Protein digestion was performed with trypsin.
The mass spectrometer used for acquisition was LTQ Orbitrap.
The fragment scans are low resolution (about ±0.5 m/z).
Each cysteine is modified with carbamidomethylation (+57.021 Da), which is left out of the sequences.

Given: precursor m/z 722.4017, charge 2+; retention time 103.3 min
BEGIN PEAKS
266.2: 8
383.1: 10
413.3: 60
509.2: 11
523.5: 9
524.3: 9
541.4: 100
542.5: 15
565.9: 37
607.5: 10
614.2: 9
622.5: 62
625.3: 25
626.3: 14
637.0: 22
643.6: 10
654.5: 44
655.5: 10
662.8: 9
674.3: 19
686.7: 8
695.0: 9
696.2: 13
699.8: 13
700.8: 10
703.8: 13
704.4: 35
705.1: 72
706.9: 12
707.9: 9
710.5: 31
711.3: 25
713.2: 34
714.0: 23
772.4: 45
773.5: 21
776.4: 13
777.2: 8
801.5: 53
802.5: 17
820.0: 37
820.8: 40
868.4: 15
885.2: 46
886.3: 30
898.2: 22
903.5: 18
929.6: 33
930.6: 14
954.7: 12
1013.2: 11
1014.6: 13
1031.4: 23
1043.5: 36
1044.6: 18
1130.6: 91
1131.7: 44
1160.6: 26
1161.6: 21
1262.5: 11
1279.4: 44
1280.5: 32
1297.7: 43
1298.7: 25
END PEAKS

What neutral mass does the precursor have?
1442.789 Da; that is (m/z − 1.00728) times 2.

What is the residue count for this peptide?
It has 12 residues.

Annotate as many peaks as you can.
266.2 [y2 +LK[Label:13C(6)]]; 413.3 [y3 +F]; 541.4 [y4 +Q]; 654.5 [y5 +I]; 801.5 [y6 +F]; 929.6 [y7 +Q]; 1043.5 [y8 +N]; 1130.6 [y9 +S]; 565.9 [y9++]; 622.5 [y10++ +I]; 903.5 [b8]; 1031.4 [b9 +Q]; 383.1 [b4-H2O]; 625.3 [b6-H2O]; 772.4 [b7-H2O]; 1014.6 [b9-NH3]; 1160.6 [b10-H2O]; 713.2 [prec-H2O++]; 542.5 [y4 M+1]; 655.5 [y5 M+1]; 773.5 [b7-H2O M+1]; 802.5 [y6 M+1]; 930.6 [y7 M+1]; 1044.6 [y8 M+1]; 1131.7 [y9 M+1]

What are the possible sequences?
* EAISNQFIQFLK[Label:13C(6)]	99%

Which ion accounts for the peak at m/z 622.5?
m/z 622.5 represents y10++, namely the last 10 residues (ISNQFIQFLK), charge 2+.

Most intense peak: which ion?
m/z 541.4 represents y4, namely the last 4 residues (QFLK), charge 1+.

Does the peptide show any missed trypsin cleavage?
No missed sites.